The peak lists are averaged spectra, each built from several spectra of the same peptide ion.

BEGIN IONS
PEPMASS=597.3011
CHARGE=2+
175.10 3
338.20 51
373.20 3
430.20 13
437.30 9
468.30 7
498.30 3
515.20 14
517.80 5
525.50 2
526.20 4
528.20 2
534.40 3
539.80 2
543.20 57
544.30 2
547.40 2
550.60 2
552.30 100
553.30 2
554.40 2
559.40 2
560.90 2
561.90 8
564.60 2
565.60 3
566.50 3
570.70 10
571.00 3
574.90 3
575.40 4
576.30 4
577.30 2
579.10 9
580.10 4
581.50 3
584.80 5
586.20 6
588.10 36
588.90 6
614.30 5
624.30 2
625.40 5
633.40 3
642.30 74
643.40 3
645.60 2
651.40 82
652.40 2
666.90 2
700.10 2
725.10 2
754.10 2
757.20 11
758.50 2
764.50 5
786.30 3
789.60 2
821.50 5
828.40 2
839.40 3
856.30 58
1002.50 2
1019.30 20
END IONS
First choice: Q[-17.0265]FNGLVDVYR
Estimated probability: 0.99
Mods: cyclisation to pyroglutamate on Q1 | Calculated mass: 1192.5877 Da | Explained intensity: 80% | Residues the ladder does not order: Q1-F2
Annotation: 175.10: y1 | 338.20: y2 | 437.30: y3 | 552.30: y4 | 651.40: y5 | 764.50: y6 | 821.50: y7 | 468.30: y8++ | 373.20: b3 | 430.20: b4 | 543.20: b5 | 642.30: b6 | 757.20: b7 | 856.30: b8 | 633.40: y5-H2O | 526.20: b5-NH3 | 624.30: b6-H2O | 625.40: b6-NH3 | 839.40: b8-NH3 | 1002.50: b9-NH3 | 515.20: a5 | 614.30: a6 | 828.40: a8 | 588.10: precursor-H2O++ | 544.30: b5 M+1 | 553.30: y4 M+1 | 643.40: b6 M+1 | 652.40: y5 M+1

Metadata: Origin (species): Schizosaccharomyces pombe. Fragmentation method: CID. Expect fragment mass errors of up to 0.5 m/z.